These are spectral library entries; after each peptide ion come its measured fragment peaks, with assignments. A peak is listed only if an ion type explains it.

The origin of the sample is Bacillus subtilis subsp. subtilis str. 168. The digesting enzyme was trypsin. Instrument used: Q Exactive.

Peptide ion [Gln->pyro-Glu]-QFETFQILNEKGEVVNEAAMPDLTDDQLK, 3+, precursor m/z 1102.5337
213.087 7 internal PD
214.118 5 internal VN
216.099 3 internal NE-CO
226.083 5 internal NE-H2O
244.093 16 internal NE
259.106 3 b2
315.130 12 internal NEA
386.165 6 internal NEAA
388.253 4 y3
471.187 23 b4-H2O
489.201 22 b4
503.280 6 y4
542.244 3 internal PDLTD
618.251 20 b5-H2O
636.264 8 b5
719.351 7 y6
764.326 7 b6
832.437 6 y7
877.408 19 b7
947.466 3 y8
1044.521 100 y9
1175.557 21 y10
1233.558 3 b10
1246.584 13 y11
1317.623 3 y12
1446.673 3 y13
1547.732 5 b13
Reliability: confident

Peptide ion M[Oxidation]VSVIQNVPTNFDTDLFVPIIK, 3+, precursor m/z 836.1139
120.081 16 imm(F)
147.114 8 y1
171.114 7 internal PT-CO
199.109 9 internal PT
211.145 17 internal PI
219.117 34 a2
243.110 8 internal QN
247.112 25 b2
260.198 18 y2
295.141 7 internal PTN-H2O
313.152 14 internal PTN
316.135 6 b3-H2O
324.228 7 internal PII
334.144 12 b3
342.179 6 internal QNV
356.193 7 internal IQN
415.203 22 b4-H2O
433.215 12 b4
455.264 7 internal VIQN
460.221 7 internal PTNF
470.335 100 y4
546.298 9 b5
569.404 12 y5
575.250 10 internal PTNFD
674.352 6 b6
716.473 15 y6
788.398 20 b7
810.439 9 y14(2+)
829.560 7 y7
887.471 20 b8
1045.628 11 y9
1160.660 16 y10
1307.724 7 y11
1619.872 20 y14
Reliability: confident